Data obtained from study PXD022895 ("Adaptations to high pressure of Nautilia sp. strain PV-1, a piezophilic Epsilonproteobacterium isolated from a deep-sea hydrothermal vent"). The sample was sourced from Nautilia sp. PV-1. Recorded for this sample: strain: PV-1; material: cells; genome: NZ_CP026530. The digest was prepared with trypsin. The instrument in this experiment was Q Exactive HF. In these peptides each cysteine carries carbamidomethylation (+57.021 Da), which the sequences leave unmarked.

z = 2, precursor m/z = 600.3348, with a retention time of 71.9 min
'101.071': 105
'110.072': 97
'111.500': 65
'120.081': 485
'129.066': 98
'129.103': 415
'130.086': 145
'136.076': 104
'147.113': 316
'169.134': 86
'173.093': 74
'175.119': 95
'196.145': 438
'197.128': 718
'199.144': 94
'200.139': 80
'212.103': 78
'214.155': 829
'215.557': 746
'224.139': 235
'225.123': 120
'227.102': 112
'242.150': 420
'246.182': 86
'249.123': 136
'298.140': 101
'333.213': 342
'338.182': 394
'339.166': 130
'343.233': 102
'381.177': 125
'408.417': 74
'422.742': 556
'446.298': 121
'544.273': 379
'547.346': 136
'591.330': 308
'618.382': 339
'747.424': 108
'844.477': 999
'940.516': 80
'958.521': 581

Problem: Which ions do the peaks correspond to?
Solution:
mz,ion
147.11,y1 +K
246.18,y2 +V
333.21,y3 +S
446.30,y4 +I
547.35,y5 +T
618.38,y6 +A
747.42,y7 +E
844.48,y8 +P
422.74,y8 2+
958.52,y9 +N
242.15,b2 +QI
129.10,y1-H2O
130.09,y1-NH3
940.52,y9-H2O
224.14,b2-H2O
225.12,b2-NH3
338.18,b3-H2O
339.17,b3-NH3
101.07,a1
214.16,a2
591.33,precursor-H2O 2+
173.09,int. AT
212.10,int. NP
227.10,int. PE
298.14,int. PEA

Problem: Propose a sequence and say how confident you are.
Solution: QINPEATISVK - 99%